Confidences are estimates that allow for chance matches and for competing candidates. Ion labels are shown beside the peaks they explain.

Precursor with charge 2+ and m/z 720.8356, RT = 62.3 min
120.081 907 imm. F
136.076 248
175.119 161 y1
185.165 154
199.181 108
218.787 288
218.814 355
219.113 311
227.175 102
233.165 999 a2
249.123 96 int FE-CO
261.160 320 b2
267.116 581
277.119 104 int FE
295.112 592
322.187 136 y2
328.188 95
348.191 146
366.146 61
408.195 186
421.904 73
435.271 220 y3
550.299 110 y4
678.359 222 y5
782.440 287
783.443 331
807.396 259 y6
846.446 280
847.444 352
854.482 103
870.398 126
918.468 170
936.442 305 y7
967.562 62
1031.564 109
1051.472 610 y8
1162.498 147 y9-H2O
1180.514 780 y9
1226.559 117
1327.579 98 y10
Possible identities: {"LFEDEEQDLFR": 0.99}
Mods: none
Chemical formula: C64H93N15O23
Calculated monoisotopic mass: 1439.6569 Da
Mass error: -0.2 ppm
Explained intensity: 51%
Bonds covered: 10 of 10
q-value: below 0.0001
Organism: Drosophila melanogaster

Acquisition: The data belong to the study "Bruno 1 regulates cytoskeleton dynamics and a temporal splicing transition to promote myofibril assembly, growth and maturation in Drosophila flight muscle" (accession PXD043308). Species sampled: Drosophila melanogaster. Experimental condition: material: flight muscle. Enzyme: trypsin. MS instrument: Q Exactive HF | fragmentation: HCD.